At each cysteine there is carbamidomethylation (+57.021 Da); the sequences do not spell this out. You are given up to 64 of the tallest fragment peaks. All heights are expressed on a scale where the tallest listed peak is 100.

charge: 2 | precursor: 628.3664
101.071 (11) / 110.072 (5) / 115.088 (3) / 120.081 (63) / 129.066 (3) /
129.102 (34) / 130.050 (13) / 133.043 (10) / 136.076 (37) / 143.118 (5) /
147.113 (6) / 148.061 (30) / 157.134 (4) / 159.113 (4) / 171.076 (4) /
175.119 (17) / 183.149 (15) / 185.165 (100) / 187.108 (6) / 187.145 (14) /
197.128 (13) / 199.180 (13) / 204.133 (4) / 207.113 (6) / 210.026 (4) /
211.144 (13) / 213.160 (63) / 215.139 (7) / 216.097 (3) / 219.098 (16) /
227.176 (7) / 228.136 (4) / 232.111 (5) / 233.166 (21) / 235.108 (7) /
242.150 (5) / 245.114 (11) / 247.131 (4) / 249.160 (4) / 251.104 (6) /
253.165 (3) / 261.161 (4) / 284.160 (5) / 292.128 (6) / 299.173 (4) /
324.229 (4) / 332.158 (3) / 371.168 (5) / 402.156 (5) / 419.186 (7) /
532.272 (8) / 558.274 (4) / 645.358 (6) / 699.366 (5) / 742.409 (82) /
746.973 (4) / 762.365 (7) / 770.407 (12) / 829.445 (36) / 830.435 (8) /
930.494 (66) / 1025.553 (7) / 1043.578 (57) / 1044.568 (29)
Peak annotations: [(185.165, "a2"), (742.409, "y6"), (930.494, "y8"), (213.160, "b2"), (1043.578, "y9"), (829.445, "y7"), (148.061, "y1"), (183.149, "PL-CO internal"), (187.145, "LT-CO internal"), (211.144, "PL internal"), (199.180, "IL-CO internal"), (197.128, "LT-H2O internal"), (130.050, "y1-H2O"), (532.272, "y4"), (1025.553, "y9-H2O"), (215.139, "LT internal"), (419.186, "y3"), (227.176, "IL internal"), (645.358, "y5"), (402.156, "y3-NH3"), (324.229, "PLI internal")]
Likeliest peptide: VILTSPLIRDE
Est. probability: 0.99
Other candidates: nothing close
Elemental formula: C56H98N14O18; Bonds covered: 8 of 10; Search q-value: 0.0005; Peptide ends: one end was not made by the enzyme; Residues the ladder does not order: V1-I2, R9-D10

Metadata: In terms of species, the sample is from Mus musculus. Splenic dendritic cells (Flt3-L expanded) lysed; reduced (TCEP), alkylated (iodoacetamide), digested with Lys-C, trypsin and Glu-C; C18 desalted. Easy nLC 1000, 120 min gradient, Q Exactive HF positive DDA top15 HCD; technical duplicates. Digestion enzyme: trypsin. Spectra from Q Exactive HF.